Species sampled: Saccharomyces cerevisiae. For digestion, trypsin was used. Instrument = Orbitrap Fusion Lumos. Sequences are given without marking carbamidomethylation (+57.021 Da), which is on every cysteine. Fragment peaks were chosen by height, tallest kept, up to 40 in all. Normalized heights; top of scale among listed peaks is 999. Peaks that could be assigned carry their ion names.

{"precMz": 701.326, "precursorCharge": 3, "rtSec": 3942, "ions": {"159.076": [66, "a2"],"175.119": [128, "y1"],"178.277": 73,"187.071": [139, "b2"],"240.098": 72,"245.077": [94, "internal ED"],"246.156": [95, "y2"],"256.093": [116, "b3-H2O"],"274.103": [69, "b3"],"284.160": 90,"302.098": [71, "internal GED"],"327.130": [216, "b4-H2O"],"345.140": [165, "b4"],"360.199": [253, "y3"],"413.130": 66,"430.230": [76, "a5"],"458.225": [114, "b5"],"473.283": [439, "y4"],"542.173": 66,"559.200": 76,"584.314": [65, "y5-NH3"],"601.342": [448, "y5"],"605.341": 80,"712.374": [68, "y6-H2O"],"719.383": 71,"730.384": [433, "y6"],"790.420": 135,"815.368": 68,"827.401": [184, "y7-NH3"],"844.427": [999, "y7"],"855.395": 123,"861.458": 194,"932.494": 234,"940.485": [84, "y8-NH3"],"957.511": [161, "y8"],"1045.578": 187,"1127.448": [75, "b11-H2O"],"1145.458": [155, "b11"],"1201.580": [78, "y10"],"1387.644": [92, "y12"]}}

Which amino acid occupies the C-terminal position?
Arginine (R).

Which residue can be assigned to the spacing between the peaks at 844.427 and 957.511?
The match is leucine or isoleucine (L/I): gap 113.084, residue mass 113.084.

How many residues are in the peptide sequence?
Peptide length = 19 residues.

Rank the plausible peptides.
GESAIEQGEDEINEQLNAR
How sure: 0.99

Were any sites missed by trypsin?
No missed cleavages.

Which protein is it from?
DNA replication licensing factor MCM2 (MCM2, P29469), residues 723 to 741.